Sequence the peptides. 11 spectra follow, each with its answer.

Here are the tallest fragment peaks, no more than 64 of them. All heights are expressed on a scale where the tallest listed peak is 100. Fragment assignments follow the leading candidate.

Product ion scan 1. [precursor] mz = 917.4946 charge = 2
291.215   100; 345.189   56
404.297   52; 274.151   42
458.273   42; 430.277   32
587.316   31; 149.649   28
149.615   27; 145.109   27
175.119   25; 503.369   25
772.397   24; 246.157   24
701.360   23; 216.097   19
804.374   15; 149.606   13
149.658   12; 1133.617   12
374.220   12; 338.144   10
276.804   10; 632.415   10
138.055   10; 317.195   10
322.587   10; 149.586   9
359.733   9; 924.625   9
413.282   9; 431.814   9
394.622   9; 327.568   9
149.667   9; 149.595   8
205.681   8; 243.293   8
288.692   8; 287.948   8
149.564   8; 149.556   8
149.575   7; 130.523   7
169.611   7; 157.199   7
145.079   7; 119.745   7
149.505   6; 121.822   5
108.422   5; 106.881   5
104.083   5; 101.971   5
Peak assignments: 291.215 [y1]; 404.297 [y2]; 503.369 [y3]; 632.415 [y4]; 274.151 [b1]; 345.189 [b2]; 458.273 [b3]; 587.316 [b4]; 701.360 [b5]; 772.397 [b6]; 246.157 [a1]; 317.195 [a2]; 430.277 [a3]; 216.097 [int. NT]; 145.109 [cleaved tag]
Top hit: [iTRAQ4plex]-EALENANTNTEVLK[iTRAQ4plex] [very strong]
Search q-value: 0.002
From protein: Charged multivesicular body protein 4b (Chmp4b, Q9D8B3)
Protein positions: 94-107
Taxon: Mus musculus
Neutral mass: 1832.975 Da
Order not fixed by the main ion series: N7-T10

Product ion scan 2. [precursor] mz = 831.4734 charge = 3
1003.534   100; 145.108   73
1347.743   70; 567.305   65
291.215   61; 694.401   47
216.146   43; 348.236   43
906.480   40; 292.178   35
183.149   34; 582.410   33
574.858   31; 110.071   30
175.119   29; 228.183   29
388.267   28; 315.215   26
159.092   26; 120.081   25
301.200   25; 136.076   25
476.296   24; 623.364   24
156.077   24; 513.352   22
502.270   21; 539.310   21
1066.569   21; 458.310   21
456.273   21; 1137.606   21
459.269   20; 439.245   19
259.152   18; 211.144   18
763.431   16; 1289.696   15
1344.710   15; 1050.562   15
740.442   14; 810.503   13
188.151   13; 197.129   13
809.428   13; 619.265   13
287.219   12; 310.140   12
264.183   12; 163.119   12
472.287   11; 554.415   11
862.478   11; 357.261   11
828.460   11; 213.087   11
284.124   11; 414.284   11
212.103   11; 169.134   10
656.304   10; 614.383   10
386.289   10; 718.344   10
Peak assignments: 291.215 [y1]; 348.236 [y2]; 476.296 [y3]; 623.364 [y4]; 694.401 [y5]; 809.428 [y6]; 906.480 [y7]; 1003.534 [y8]; 502.270 [y8²⁺]; 1344.710 [y11]; 292.178 [b1]; 439.245 [b2]; 567.305 [b3]; 763.431 [b5]; 574.858 [b7²⁺]; 459.269 [y3-NH3]; 614.383 [b8-H2O²⁺]; 264.183 [a1]; 539.310 [a3]; 169.134 [int. PV-CO]; 183.149 [int. LP-CO]; 197.129 [int. PV]; 211.144 [int. LP]; 213.087 [int. PD]; 284.124 [int. PDA]; 310.140 [int. PPD]; 386.289 [int. LK[iTRAQ4plex]]; 582.410 [int. PVLK[iTRAQ4plex]]; 656.304 [int. PPDAFQ]; 810.503 [int. PVLK[iTRAQ4plex]PM]; 120.081 [F immonium]; 145.108 [cleaved tag]
Top hit: [iTRAQ4plex]-FFQPVLK[iTRAQ4plex]PMLPPDAFQGK[iTRAQ4plex] [very strong]
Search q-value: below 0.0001
From protein: 2,4-dienoyl-CoA reductase [(3E)-enoyl-CoA-producing], mitochondrial (Decr1, Q9CQ62)
Protein positions: 43-60
Taxon: Mus musculus
Neutral mass: 2491.398 Da
Order not fixed by the main ion series: P4-V5, L6-K7, P8-L10

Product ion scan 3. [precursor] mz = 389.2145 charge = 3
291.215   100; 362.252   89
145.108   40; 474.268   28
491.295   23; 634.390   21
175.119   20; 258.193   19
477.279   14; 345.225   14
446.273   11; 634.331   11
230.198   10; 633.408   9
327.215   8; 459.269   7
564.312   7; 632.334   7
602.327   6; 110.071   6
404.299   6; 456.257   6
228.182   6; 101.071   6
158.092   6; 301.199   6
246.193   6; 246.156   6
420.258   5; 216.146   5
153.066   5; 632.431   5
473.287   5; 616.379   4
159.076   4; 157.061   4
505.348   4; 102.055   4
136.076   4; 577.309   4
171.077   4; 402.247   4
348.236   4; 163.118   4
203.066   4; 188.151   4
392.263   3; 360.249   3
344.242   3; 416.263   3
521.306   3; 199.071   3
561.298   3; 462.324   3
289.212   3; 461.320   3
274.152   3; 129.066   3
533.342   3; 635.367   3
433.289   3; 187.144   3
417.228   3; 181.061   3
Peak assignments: 291.215 [y1]; 362.252 [y2]; 477.279 [y3]; 564.312 [y4]; 258.193 [b1]; 345.225 [b2]; 474.268 [b3]; 602.327 [b4]; 344.242 [y2-H2O]; 459.269 [y3-H2O]; 327.215 [b2-H2O]; 456.257 [b3-H2O]; 230.198 [a1]; 446.273 [a3]; 203.066 [int. SD]; 101.071 [Q immonium]; 102.055 [E immonium]; 145.108 [cleaved tag]
Top hit: [iTRAQ4plex]-ISEQSDAK[iTRAQ4plex] [very strong]
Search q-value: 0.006
From protein: ATP synthase F(1) complex subunit alpha, mitochondrial (Atp5f1a, Q03265)
Protein positions: 532-539
Taxon: Mus musculus
Neutral mass: 1164.622 Da
Order not fixed by the main ion series: none

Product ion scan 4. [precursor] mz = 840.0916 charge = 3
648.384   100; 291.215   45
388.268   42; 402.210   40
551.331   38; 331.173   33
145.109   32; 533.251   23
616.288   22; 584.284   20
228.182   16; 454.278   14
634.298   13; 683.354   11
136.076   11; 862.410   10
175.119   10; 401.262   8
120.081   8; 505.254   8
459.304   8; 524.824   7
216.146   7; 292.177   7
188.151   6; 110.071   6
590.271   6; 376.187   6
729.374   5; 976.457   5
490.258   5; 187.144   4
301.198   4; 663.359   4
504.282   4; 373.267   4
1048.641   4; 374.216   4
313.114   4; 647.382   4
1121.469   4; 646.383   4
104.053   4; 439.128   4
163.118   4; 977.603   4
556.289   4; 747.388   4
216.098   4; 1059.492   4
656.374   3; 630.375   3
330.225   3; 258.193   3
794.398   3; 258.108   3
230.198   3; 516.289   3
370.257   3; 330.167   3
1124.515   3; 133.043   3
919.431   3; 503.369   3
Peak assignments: 291.215 [y1]; 454.278 [y2]; 551.331 [y3]; 648.384 [y4]; 977.603 [y6]; 1048.641 [y7]; 524.824 [y7²⁺]; 216.146 [b1]; 331.173 [b2]; 402.210 [b3]; 533.251 [b4]; 634.298 [b5]; 747.388 [b6]; 862.410 [b7]; 919.431 [b8]; 976.457 [b9]; 630.375 [y4-H2O]; 616.288 [b5-H2O]; 729.374 [b6-H2O]; 1059.492 [b10-H2O]; 188.151 [a1]; 374.216 [a3]; 505.254 [a4]; 216.098 [int. GGT]; 330.167 [int. TLD]; 330.225 [int. GK[iTRAQ4plex]]; 370.257 [int. K[iTRAQ4plex]P]; 401.262 [int. AGK[iTRAQ4plex]]; 516.289 [int. DAGK[iTRAQ4plex]]; 104.053 [M immonium]; 120.081 [F immonium]; 136.076 [Y immonium]; 145.109 [cleaved tag]
Top hit: [iTRAQ4plex]-ADAMTLDGGTMFDAGK[iTRAQ4plex]PPYK[iTRAQ4plex] [very strong]
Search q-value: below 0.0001
From protein: Lactotransferrin (Ltf, P08071)
Protein positions: 72-91
Taxon: Mus musculus
Neutral mass: 2517.253 Da
Order not fixed by the main ion series: T10-D13, G15-K16

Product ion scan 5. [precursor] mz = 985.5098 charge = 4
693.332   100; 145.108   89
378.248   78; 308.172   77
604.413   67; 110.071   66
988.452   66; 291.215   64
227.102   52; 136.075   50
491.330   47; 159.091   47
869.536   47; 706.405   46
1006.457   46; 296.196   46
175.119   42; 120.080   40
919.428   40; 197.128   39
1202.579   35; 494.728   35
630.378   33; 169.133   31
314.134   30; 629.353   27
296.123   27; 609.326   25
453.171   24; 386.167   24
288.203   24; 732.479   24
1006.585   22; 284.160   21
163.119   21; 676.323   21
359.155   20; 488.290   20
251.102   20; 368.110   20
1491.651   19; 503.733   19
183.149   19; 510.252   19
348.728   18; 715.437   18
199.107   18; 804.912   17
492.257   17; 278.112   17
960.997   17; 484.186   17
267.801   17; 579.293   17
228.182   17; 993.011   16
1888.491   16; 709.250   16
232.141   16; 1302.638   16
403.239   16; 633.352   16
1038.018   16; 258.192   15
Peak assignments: 291.215 [y1]; 378.248 [y2]; 491.330 [y3]; 604.413 [y4]; 732.479 [y5]; 869.536 [y6]; 1006.585 [y7]; 308.172 [b1]; 492.257 [b3]; 579.293 [b4]; 693.332 [b5]; 919.428 [b7]; 1006.457 [b8]; 1202.579 [b10]; 988.452 [b8-H2O]; 169.133 [int. PV-CO]; 197.128 [int. PV]; 199.107 [int. PE-CO]; 227.102 [int. PE]; 251.102 [int. YS]; 284.160 [int. SPV]; 296.123 [int. PES-H2O]; 296.196 [int. PVV]; 314.134 [int. PES]; 386.167 [int. PSSN]; 453.171 [int. GHEE]; 510.252 [int. PESPV]; 609.326 [int. PESPVV]; 110.071 [H immonium]; 120.080 [F immonium]; 136.075 [Y immonium]; 145.108 [cleaved tag]
Top hit: [iTRAQ4plex]-YPSSNPESPVVILYSEIGHEEFSNIHHQLISK[iTRAQ4plex] [strong]
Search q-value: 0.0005
From protein: UDP-glucose:glycoprotein glucosyltransferase 1 (Uggt1, Q6P5E4)
Protein positions: 186-217
Taxon: Mus musculus
Neutral mass: 3938.010 Da
Order not fixed by the main ion series: P2-S3, P6-E7, P9-V10, V11-I25

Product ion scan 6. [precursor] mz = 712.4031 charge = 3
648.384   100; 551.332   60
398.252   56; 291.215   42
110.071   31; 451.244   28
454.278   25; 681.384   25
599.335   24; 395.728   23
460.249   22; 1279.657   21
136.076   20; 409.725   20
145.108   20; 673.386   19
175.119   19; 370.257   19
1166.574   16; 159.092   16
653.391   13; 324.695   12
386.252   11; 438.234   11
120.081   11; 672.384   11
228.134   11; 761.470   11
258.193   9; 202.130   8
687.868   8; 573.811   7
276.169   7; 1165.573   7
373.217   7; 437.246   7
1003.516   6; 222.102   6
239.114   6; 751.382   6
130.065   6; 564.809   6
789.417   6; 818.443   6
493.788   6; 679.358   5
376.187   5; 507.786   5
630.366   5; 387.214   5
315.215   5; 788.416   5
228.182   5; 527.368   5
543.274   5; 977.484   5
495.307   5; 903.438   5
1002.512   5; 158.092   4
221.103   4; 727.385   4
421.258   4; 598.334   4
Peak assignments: 291.215 [y1]; 454.278 [y2]; 551.332 [y3]; 276.169 [y3²⁺]; 648.384 [y4]; 324.695 [y4²⁺]; 761.470 [y5]; 202.130 [b1]; 398.252 [b3]; 495.307 [b4]; 681.384 [b5]; 818.443 [b6]; 409.725 [b6²⁺]; 460.249 [b7²⁺]; 573.811 [b9²⁺]; 687.868 [b11²⁺]; 451.244 [b7-H2O²⁺]; 507.786 [b8-H2O²⁺]; 564.809 [b9-H2O²⁺]; 679.358 [b11-NH3²⁺]; 370.257 [a3]; 653.391 [a5]; 221.103 [int. HT-H2O]; 228.134 [int. IN]; 239.114 [int. HT]; 110.071 [H immonium]; 136.076 [Y immonium]; 159.092 [W immonium]; 145.108 [cleaved tag]
Top hit: [iTRAQ4plex]-GPVPWHTINLDLPPYK[iTRAQ4plex] [very strong]
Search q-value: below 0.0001
From protein: Acid ceramidase (Asah1, Q9WV54)
Protein positions: 44-59
Taxon: Mus musculus
Neutral mass: 2134.187 Da
Order not fixed by the main ion series: P2-V3, I8-N9, L10-D11

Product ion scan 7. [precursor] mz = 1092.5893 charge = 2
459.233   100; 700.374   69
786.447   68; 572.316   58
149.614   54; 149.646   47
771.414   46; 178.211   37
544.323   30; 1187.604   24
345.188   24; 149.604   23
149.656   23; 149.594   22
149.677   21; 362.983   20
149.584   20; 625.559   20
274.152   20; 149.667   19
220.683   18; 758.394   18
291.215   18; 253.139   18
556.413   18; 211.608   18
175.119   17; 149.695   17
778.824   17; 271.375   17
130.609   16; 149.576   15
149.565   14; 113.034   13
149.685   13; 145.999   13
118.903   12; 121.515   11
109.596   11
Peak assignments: 175.119 [y1]; 786.447 [y7]; 1187.604 [y12]; 274.152 [b1]; 345.188 [b2]; 459.233 [b3]; 572.316 [b4]; 700.374 [b5]; 771.414 [b6]; 544.323 [a4]
Top hit: [iTRAQ4plex]-EANLQALIATGGDINAAIER [strong]
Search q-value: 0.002
Neutral mass: 2183.164 Da
Order not fixed by the main ion series: A9-D13, I14-E19

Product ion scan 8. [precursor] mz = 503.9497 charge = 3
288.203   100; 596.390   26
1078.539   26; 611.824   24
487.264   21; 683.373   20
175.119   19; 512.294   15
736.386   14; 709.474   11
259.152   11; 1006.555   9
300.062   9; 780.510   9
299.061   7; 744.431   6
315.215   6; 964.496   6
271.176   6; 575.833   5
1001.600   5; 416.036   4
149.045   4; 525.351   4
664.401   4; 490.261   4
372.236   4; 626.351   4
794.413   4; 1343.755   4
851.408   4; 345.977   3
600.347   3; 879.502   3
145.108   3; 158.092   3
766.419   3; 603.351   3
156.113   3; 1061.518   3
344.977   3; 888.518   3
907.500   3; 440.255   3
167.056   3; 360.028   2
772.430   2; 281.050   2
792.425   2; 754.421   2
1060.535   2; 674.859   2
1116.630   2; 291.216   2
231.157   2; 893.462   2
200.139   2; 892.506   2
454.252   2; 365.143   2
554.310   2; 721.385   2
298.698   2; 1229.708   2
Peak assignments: 175.119 [y1]; 288.203 [y2]; 626.351 [y10²⁺]; 259.152 [b1]; 372.236 [b2]; 554.310 [b8²⁺]; 611.824 [b9²⁺]; 158.092 [y1-NH3]; 271.176 [y2-NH3]; 231.157 [a1]; 145.108 [cleaved tag]
Top hit: [iTRAQ4plex]-NLTMFISRDIR [strong]
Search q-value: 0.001
From protein: Phosphatidylinositol-glycan-specific phospholipase D (Gpld1, O70362)
Protein positions: 303-313
Taxon: Mus musculus
Neutral mass: 1508.827 Da
Order not fixed by the main ion series: T3-R8

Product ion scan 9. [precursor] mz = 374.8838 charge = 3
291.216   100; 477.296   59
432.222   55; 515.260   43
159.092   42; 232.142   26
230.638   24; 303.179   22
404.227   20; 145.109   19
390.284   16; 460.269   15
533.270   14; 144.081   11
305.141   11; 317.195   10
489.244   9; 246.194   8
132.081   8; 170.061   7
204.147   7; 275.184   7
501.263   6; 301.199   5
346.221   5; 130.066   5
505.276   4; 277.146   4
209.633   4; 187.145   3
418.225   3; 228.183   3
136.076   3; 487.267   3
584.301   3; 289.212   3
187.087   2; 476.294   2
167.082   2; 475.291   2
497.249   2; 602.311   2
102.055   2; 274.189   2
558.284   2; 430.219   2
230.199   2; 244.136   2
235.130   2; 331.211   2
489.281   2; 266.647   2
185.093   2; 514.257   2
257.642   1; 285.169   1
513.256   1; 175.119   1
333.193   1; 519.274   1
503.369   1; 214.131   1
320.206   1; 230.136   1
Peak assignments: 291.216 [y1]; 477.296 [y2]; 346.221 [y4²⁺]; 232.142 [b1]; 303.179 [b2]; 432.222 [b3]; 533.270 [b4]; 274.189 [y1-NH3]; 460.269 [y2-NH3]; 230.638 [y2-NH3²⁺]; 285.169 [b2-H2O]; 515.260 [b4-H2O]; 204.147 [a1]; 275.184 [a2]; 404.227 [a3]; 505.276 [a4]; 102.055 [E immonium]; 159.092 [W immonium]; 145.109 [cleaved tag]
Top hit: [iTRAQ4plex]-SAETIWK[iTRAQ4plex] [very strong]
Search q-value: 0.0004
From protein: L-lactate dehydrogenase (Ldhal6b, Q8BVP2)
Protein positions: 369-375
Taxon: Mus musculus
Neutral mass: 1121.630 Da
Order not fixed by the main ion series: none

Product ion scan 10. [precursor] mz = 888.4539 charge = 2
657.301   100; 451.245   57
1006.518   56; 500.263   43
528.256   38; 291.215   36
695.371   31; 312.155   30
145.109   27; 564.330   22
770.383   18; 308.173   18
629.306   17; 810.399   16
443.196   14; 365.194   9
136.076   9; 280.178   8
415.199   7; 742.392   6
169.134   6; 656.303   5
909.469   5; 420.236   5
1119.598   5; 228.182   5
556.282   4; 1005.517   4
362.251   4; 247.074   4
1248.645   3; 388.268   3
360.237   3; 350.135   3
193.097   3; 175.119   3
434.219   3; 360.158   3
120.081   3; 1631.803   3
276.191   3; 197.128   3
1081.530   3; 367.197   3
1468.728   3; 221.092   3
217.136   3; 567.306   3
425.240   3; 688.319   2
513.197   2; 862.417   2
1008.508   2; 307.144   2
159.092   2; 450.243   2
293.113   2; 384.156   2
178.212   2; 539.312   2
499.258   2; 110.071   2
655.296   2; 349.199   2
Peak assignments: 291.215 [y1]; 451.245 [y2]; 564.330 [y3]; 695.371 [y4]; 810.399 [y5]; 909.469 [y6]; 1006.518 [y7]; 1119.598 [y8]; 1248.645 [y9]; 1468.728 [y11]; 308.173 [b1]; 365.194 [b2]; 528.256 [b3]; 657.301 [b4]; 770.383 [b5]; 1081.530 [b8]; 434.219 [y2-NH3]; 280.178 [a1]; 500.263 [a3]; 629.306 [a4]; 742.392 [a5]; 169.134 [int. PV-CO]; 193.097 [int. GY-CO]; 197.128 [int. PV]; 221.092 [int. GY]; 247.074 [int. DM]; 293.113 [int. YE]; 312.155 [int. PVD]; 350.135 [int. GYE]; 360.158 [int. DML]; 425.240 [int. IPVD]; 443.196 [int. PVDM]; 556.282 [int. PVDML]; 136.076 [Y immonium]; 145.109 [cleaved tag]
Top hit: [iTRAQ4plex]-YGYEIPVDMLC[Carbamidomethyl]K[iTRAQ4plex] [very strong]
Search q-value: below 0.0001
From protein: Proteasome subunit alpha type-6 (Psma6, Q9QUM9)
Protein positions: 105-116
Taxon: Mus musculus
Neutral mass: 1774.893 Da
Order not fixed by the main ion series: none

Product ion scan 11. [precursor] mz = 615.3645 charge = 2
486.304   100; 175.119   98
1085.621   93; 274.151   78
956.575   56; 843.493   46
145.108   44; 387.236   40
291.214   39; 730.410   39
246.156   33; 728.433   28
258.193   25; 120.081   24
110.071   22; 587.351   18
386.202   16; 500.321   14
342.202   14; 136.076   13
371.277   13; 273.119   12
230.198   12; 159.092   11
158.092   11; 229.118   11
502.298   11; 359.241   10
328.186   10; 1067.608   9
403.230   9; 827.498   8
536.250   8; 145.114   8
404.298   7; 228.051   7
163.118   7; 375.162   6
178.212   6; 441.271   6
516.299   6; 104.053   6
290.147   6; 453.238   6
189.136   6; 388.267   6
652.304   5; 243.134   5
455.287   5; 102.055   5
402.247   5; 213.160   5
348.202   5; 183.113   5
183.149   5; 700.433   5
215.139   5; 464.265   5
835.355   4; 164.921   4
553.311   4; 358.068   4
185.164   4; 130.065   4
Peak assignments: 175.119 [y1]; 290.147 [y2]; 403.230 [y3]; 502.298 [y4]; 730.410 [y6]; 843.493 [y7]; 956.575 [y8]; 274.151 [b1]; 387.236 [b2]; 500.321 [b3]; 728.433 [b5]; 827.498 [b6]; 158.092 [y1-NH3]; 273.119 [y2-NH3]; 386.202 [y3-NH3]; 246.156 [a1]; 359.241 [a2]; 700.433 [a5]; 185.164 [int. LV-CO]; 213.160 [int. LV]; 229.118 [int. ID]; 328.186 [int. DLV]; 342.202 [int. IID]; 441.271 [int. IDLV]; 455.287 [int. IIDL]; 102.055 [E immonium]; 145.108 [cleaved tag]
Top hit: [iTRAQ4plex]-EIIDLVLDR [very strong]
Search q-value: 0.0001
Neutral mass: 1228.714 Da
Order not fixed by the main ion series: D4-L5

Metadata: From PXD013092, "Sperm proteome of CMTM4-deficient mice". The sample was obtained from Mus musculus. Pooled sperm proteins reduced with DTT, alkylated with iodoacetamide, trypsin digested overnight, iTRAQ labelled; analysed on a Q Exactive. Sample details: material: sperm; itraq mix: Cmtm4 knockout and wild type. Proteins were proteolysed with trypsin. Instrument of acquisition: Q Exactive.